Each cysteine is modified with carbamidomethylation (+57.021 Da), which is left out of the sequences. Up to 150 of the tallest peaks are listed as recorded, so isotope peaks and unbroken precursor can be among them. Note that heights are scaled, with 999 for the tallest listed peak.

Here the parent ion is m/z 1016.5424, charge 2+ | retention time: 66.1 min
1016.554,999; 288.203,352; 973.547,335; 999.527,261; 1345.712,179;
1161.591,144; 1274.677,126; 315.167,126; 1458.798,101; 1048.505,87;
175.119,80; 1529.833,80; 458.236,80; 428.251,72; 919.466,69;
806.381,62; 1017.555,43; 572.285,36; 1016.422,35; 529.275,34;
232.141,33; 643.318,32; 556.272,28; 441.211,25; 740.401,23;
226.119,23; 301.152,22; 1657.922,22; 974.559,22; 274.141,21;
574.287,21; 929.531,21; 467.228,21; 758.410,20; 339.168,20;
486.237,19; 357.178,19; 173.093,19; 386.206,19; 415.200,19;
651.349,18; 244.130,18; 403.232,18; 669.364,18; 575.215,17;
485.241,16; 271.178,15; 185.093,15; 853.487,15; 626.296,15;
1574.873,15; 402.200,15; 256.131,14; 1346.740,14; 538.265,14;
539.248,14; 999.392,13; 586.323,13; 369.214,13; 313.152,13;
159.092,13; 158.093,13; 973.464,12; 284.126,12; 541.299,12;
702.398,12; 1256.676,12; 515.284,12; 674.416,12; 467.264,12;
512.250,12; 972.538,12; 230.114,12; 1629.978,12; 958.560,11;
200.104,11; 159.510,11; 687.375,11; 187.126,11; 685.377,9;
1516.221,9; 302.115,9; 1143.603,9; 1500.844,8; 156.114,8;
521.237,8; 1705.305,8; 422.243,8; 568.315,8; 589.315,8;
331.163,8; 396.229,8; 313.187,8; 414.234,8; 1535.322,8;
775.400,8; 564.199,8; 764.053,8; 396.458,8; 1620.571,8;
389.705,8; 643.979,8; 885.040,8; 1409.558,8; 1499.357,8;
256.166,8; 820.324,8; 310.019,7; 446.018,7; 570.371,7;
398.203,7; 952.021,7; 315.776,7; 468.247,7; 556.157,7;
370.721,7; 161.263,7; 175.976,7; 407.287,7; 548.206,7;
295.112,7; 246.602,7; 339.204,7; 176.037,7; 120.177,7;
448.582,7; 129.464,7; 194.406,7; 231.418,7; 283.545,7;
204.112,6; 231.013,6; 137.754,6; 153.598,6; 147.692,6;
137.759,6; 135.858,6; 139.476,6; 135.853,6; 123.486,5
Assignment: TATTQALALIELYNAPEGR
Posterior probability: 0.99
Error: +3.2 ppm | Matched intensity: 32% | Bond coverage: 15 of 18 | Precursor neutral mass: 2031.070 Da | Stretches of unproven order: T1-A2, T4-Q5, P16-E17
Peak labels: 175.119 y1 +R, 232.141 y2 +G, 458.236 y4 +PE, 529.275 y5 +A, 643.318 y6 +N, 806.381 y7 +Y, 919.466 y8 +L, 1048.505 y9 +E, 1161.591 y10 +I, 1274.677 y11 +L, 1345.712 y12 +A, 1458.798 y13 +L, 1529.833 y14 +A, 173.093 b2 +TA, 274.141 b3 +T, 574.287 b6 +TQA, 687.375 b7 +L, 758.410 b8 +A, 158.093 y1-NH3, 441.211 y4-NH3, 512.250 y5-NH3, 626.296 y6-NH3, 1256.676 y11-H2O, 256.131 b3-H2O, 357.178 b4-H2O, 485.241 b5-H2O, 556.272 b6-H2O, 669.364 b7-H2O, 740.401 b8-H2O, 853.487 b9-H2O, 200.104 int(QA), 230.114 int(TQ), 256.166 int(ALA), 284.126 int(PEG), 301.152 int(TQA), 313.152 int(TTQ-H2O), 313.187 int(QAL), 331.163 int(TTQ), 402.200 int(ATTQ), 414.234 int(TQAL)

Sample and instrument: Sample source (organism): Homo sapiens. Peptide fragmentation: HCD.